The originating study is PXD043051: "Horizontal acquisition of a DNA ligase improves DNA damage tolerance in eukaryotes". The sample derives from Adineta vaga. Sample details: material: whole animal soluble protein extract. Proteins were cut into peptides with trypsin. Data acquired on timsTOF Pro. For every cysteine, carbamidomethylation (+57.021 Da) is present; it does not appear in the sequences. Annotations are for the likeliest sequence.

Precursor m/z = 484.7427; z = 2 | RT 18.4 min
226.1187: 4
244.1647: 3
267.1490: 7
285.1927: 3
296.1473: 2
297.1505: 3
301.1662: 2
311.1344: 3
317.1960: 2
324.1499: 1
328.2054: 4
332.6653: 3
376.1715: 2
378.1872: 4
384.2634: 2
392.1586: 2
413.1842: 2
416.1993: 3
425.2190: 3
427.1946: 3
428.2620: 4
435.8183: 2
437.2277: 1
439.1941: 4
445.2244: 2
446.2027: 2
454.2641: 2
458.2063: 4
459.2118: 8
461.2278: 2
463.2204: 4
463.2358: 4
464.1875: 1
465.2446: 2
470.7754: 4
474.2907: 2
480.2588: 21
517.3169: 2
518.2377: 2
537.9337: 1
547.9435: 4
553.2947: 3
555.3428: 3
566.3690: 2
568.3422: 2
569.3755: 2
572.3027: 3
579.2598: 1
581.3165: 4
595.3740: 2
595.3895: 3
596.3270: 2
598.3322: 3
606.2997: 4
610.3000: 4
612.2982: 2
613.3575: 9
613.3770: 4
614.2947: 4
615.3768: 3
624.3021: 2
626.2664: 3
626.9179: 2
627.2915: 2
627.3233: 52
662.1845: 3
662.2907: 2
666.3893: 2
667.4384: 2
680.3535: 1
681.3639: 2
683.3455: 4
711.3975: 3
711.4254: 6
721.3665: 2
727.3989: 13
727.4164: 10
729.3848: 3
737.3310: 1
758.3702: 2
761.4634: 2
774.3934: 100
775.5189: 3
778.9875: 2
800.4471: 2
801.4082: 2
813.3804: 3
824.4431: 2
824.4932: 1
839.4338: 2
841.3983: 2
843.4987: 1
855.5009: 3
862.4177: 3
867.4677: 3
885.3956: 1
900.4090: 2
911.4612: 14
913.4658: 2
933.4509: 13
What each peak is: y3 317.1960, b3-H2O 324.1499, internal FFY 458.2063, y4-NH3 463.2358, y4 480.2588, y5-NH3 610.3000, y5 627.3233, y6 774.3934, y7 911.4612
Peptide candidates:
* GHFFYAAR: 0.98
PTMs: none | Elemental formula: C47H61N13O10 | Precursor mass error: +4.6 ppm | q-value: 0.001 | Observed mass: 967.471 Da | Residues the ladder does not order: A6-R8